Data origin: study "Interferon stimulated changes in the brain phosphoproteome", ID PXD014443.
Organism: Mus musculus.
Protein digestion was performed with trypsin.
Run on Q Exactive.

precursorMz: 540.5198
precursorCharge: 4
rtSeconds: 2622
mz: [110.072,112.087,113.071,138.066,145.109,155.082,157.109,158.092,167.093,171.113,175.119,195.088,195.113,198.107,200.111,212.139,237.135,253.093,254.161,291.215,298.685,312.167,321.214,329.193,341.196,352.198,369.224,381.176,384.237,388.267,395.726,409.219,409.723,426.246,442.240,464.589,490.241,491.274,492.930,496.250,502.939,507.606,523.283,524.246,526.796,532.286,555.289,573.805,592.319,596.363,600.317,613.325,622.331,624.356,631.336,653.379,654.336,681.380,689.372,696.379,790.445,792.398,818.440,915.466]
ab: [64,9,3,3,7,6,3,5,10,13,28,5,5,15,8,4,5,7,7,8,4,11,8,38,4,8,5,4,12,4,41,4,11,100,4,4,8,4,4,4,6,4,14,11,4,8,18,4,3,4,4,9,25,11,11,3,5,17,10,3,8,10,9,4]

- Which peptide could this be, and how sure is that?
  [iTRAQ4plex]-RPPEGHPTPRPAS[Phospho]PEPGR
Confidence: 0.85
Other possibilities: [iTRAQ4plex]-RPPEGHPT[Phospho]PRPASPEPGR (confidence 0.10)
The fragments leave the site open.

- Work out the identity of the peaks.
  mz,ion
110.07,immonium H
112.09,immonium R-NH3
145.11,whole tag
157.11,y_1-H2O
158.09,y_1-NH3
175.12,y_1
312.17,y_3-NH3
329.19,y_3
341.20,b_5++
381.18,internal PPEG
409.72,b_6++
523.28,y_10-H3PO4++
555.29,y_5
573.81,y_11-H3PO4++
596.36,a_4
622.33,y_12-H3PO4++
624.36,b_4
681.38,b_5
790.45,a_6
792.40,y_8-H3PO4
818.44,b_6